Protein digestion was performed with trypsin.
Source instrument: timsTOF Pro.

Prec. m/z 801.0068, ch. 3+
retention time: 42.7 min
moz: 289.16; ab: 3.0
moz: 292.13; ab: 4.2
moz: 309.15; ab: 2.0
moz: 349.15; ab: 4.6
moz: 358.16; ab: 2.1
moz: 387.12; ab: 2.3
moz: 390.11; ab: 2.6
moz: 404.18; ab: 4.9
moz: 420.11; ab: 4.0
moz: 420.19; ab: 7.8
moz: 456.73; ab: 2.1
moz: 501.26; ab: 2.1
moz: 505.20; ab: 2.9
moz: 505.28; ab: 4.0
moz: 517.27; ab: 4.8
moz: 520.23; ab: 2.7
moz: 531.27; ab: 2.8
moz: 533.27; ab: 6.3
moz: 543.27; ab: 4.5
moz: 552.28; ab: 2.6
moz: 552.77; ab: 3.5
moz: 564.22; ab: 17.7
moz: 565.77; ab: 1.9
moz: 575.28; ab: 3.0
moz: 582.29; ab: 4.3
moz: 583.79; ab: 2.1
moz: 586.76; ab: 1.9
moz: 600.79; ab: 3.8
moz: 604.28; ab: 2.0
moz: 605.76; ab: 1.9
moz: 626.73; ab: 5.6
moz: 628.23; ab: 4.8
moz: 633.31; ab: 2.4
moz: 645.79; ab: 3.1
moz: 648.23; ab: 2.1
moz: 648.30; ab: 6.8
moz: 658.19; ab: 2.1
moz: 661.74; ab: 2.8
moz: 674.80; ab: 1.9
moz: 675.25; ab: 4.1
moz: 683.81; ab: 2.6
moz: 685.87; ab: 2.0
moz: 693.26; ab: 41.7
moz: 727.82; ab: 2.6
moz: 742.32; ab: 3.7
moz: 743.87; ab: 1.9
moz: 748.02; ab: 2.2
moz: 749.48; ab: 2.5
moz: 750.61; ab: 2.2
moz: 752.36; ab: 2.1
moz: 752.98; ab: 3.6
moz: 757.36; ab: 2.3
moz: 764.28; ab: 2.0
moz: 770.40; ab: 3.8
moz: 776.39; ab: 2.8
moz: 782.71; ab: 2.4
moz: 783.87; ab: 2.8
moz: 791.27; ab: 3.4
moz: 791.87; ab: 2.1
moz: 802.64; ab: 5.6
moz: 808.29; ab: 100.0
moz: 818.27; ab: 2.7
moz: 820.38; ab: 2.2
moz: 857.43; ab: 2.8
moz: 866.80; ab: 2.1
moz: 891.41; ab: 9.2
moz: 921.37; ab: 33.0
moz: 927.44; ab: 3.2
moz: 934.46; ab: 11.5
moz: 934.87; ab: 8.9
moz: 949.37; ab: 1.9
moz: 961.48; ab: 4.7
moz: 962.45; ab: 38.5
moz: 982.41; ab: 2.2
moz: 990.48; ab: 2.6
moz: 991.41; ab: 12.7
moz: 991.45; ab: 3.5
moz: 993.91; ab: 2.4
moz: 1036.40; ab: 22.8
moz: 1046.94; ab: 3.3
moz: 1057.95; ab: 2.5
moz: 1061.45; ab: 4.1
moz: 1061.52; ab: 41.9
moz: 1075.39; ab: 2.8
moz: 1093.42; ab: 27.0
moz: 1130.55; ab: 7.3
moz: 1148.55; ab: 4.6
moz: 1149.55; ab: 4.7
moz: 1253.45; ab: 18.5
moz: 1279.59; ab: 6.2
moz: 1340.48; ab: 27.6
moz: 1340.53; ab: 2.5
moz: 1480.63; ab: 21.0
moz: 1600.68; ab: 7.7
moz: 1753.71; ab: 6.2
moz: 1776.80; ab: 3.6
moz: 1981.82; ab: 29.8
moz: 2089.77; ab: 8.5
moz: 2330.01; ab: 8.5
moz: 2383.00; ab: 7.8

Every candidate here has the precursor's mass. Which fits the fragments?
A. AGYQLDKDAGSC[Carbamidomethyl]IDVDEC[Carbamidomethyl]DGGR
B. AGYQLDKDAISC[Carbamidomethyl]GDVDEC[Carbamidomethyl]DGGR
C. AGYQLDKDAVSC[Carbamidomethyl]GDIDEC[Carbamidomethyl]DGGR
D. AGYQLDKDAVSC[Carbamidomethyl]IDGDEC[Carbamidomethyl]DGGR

Choose C, AGYQLDKDAVSC[Carbamidomethyl]GDIDEC[Carbamidomethyl]DGGR.

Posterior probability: 99%
Fragment assignments: 289.16 (y3); 292.13 (b3); 349.15 (int GYQ); 358.16 (int IDE); 390.11 (int C[Carbamidomethyl]DGG); 404.18 (y4); 420.11 (int SC[Carbamidomethyl]GD); 420.19 (b4); 505.28 (a5); 520.23 (int YQLD); 531.27 (b10²⁺); 533.27 (b5); 564.22 (y5); 565.77 (b11-H2O²⁺); 645.79 (b12-H2O²⁺); 648.30 (b6); 661.74 (y12-H2O²⁺); 675.25 (y6-H2O); 693.26 (y6); 776.39 (b7); 791.27 (y7-NH3); 808.29 (y7); 891.41 (b8); 921.37 (y8); 934.46 (a9); 934.87 (y17²⁺); 962.45 (b9); 982.41 (y18-H2O²⁺); 991.41 (y18²⁺); 1036.40 (y9); 1046.94 (y19-NH3²⁺); 1061.52 (b10); 1093.42 (y10); 1130.55 (b11-H2O); 1148.55 (b11); 1149.55 (b11+i); 1253.45 (y11); 1340.48 (y12); 1480.63 (b14); 1753.71 (y16); 1981.82 (y18)